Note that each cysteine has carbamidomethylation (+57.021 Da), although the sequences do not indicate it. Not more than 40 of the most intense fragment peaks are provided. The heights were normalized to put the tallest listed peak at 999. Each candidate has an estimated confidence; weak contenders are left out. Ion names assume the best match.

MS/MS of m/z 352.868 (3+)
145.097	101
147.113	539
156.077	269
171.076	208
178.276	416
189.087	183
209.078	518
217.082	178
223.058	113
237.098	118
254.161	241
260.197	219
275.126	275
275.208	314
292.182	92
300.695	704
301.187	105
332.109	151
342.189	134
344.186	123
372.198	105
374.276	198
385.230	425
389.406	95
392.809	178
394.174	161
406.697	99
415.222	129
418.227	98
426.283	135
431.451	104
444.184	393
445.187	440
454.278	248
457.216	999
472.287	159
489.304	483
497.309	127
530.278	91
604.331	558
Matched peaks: 147.113 [y1 +K] | 300.695 [y5^2] | 342.189 [b3 +NAR] | 457.216 [b4 +D] | 292.182 [y5-NH3^2] | 454.278 [internal-PRLS]
Top candidate: NARDPRLSK
Confidence: good
Mods: none
Chemical formula: C43H77N17O14
Calculated monoisotopic mass: 1055.5836 Da
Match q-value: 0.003
Species: Homo sapiens
Precursor neutral mass: 1055.582 Da

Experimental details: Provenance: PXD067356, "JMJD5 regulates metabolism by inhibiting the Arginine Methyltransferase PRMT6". The study covers Homo sapiens and Mus musculus. Digestion: trypsin. Acquired on Orbitrap Fusion Lumos with HCD.